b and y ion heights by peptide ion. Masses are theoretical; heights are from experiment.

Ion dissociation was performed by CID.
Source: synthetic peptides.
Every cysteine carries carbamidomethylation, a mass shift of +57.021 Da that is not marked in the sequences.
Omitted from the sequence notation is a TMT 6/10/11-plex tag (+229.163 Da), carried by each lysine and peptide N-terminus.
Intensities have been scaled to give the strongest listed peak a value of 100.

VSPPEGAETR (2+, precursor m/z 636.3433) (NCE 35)
276.167 67 y2
329.239 46 b1
405.209 1 y3
416.271 55 b2
428.712 4 y8²⁺
472.228 1 y9²⁺
476.246 2 y4
513.323 3 b3
533.268 64 y5
610.376 5 b4
662.310 3 y6
739.419 58 b5
759.363 12 y7
796.440 10 b6
856.416 84 y8
867.477 21 b7
943.448 100 y9
996.520 87 b8
1097.568 13 b9

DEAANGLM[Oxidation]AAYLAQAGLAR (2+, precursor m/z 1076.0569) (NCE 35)
345.197 60 b1
474.240 40 b2
487.299 20 y5
545.277 60 b3
615.357 20 y6
616.314 60 b4
686.394 80 y7
730.357 60 b5
787.378 40 b6
799.478 60 y8
900.462 100 b7
962.542 100 y9
1033.579 100 y10
1047.498 80 b8
1104.616 60 y11
1118.535 40 b9
1189.572 60 b10
1251.651 40 y12
1352.635 40 b11
1364.735 20 y13
1421.757 40 y14
1465.719 40 b12
1535.800 40 y15
1536.757 40 b13
1606.837 20 y16
1664.815 20 b14
1677.874 40 y17
1806.917 40 y18
1976.995 20 b18

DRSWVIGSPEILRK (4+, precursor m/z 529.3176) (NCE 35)
188.642 1 y1²⁺
251.153 7 b2²⁺
294.669 4 b3²⁺
323.234 1 y3²⁺
345.197 5 b1
376.276 15 y1
379.776 100 y4²⁺
414.597 2 y9³⁺
437.243 7 b5²⁺
444.297 1 y5²⁺
492.824 10 y6²⁺
501.298 2 b2
522.295 12 b7²⁺
565.811 60 b8²⁺
614.338 3 b9²⁺
621.393 40 y9²⁺
670.927 13 y10²⁺
678.859 57 b10²⁺
735.401 6 b11²⁺
758.545 4 y4
763.966 6 y11²⁺
791.943 2 b12²⁺
807.482 8 y12²⁺
873.478 2 b5
986.562 1 b6
1130.616 1 b8

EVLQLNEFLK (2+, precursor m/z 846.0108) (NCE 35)
359.213 33 b1
376.276 100 y1
458.281 33 b2
489.360 17 y2
571.365 33 b3
636.428 33 y3
699.424 50 b4
812.508 33 b5
879.514 50 y5
992.598 33 y6
1055.593 17 b7
1120.656 33 y7
1233.740 33 y8
1315.746 17 b9

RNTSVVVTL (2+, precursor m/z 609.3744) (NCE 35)
233.150 10 y2
332.218 1 y3
344.701 3 b4²⁺
386.271 1 b1
394.235 12 b5²⁺
443.769 64 b6²⁺
493.303 100 b7²⁺
500.314 1 b2
530.355 8 y5
543.827 61 b8²⁺
601.362 3 b3
688.394 1 b4
787.462 10 b5
886.531 25 b6
985.599 24 b7
1086.647 2 b8

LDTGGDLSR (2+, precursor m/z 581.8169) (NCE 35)
175.119 6 y1
245.635 4 y4²⁺
262.151 2 y2
343.254 8 b1
375.235 72 y3
458.281 56 b2
490.262 1 y4
547.283 1 y5
559.329 12 b3
604.305 4 y6
616.350 4 b4
673.372 4 b5
705.353 50 y7
788.399 100 b6
820.380 13 y8
901.483 12 b7
988.515 9 b8

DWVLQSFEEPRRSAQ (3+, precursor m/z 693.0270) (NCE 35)
345.197 24 b1
357.704 79 y6²⁺
422.225 13 y7²⁺
461.247 10 y4
486.746 3 y8²⁺
531.276 24 b2
560.281 3 y9²⁺
603.797 8 y10²⁺
630.345 82 b3
667.826 6 y11²⁺
714.401 10 y6
724.368 15 y12²⁺
743.429 52 b4
773.902 10 y13²⁺
808.917 13 b11²⁺
843.443 6 y7
866.942 100 y14²⁺
871.488 34 b5
886.968 3 b12²⁺
930.484 6 b13²⁺
958.520 21 b6
966.002 2 b14²⁺
972.486 2 y8
1105.588 3 b7
1206.586 3 y10
1234.631 21 b8
1363.673 19 b9

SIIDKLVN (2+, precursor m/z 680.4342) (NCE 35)
317.202 7 b1
430.286 9 b2
508.331 21 b5²⁺
522.337 1 y7²⁺
543.370 9 b3
564.873 57 b6²⁺
614.407 100 b7²⁺
658.397 57 b4
702.471 32 y4
817.498 6 y5
930.582 8 y6
1015.655 1 b5
1043.666 4 y7

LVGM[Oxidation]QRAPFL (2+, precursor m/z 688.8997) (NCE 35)
343.254 100 b1
376.223 44 y3
442.323 67 b2
447.260 22 y4
465.773 44 b6²⁺
499.344 22 b3
501.292 33 b7²⁺
603.361 11 y5
623.352 100 b9²⁺
646.380 22 b4
731.420 11 y6
935.477 56 y8
1001.576 22 b7
1034.545 67 y9

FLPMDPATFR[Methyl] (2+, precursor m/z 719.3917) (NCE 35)
377.239 15 b1
490.323 22 b2
531.276 2 y9²⁺
587.375 2 b3
605.341 100 y5
833.443 91 b5
948.461 22 y8
1001.533 1 b7
1061.545 6 y9
1249.649 1 b9

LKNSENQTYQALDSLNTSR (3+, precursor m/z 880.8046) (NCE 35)
343.254 3 b1
350.760 2 b2²⁺
363.199 3 y3
407.781 4 b3²⁺
451.297 4 b4²⁺
453.238 2 y8²⁺
477.242 6 y4
488.757 2 y9²⁺
515.818 24 b5²⁺
572.840 27 b6²⁺
590.326 5 y5
636.869 48 b7²⁺
677.358 81 y6
687.393 52 b8²⁺
700.512 5 b2
768.925 51 b9²⁺
792.385 35 y7
814.555 4 b3
832.954 100 b10²⁺
868.473 55 b11²⁺
870.413 1 y15²⁺
901.587 2 b4
905.469 30 y8
913.929 1 y16²⁺
925.015 20 b12²⁺
976.506 43 y9
982.528 87 b13²⁺
1026.044 10 b14²⁺
1030.630 7 b5
1104.564 29 y10
1139.608 10 b16²⁺
1144.673 4 b6
1149.580 5 y18²⁺
1190.131 2 b17²⁺
1233.647 12 b18²⁺
1267.628 19 y11
1272.731 3 b7
1368.675 11 y12
1373.779 2 b8
1496.734 1 y13
1536.842 2 b9
1610.777 3 y14
1664.901 1 b10
1739.819 1 y15

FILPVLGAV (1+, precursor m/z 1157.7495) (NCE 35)
359.229 2 y4
377.239 23 b1
458.297 3 y5
490.323 56 b2
555.350 11 y6
603.407 100 b3
668.434 11 y7
700.460 8 b4
781.518 13 y8
799.528 76 b5
912.612 61 b6
969.633 24 b7
1040.671 37 b8

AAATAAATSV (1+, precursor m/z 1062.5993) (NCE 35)
301.207 2 b1
372.244 8 b2
443.282 17 b3
544.329 29 b4
615.366 51 b5
686.403 90 b6
757.441 100 b7
858.488 82 b8
945.520 15 b9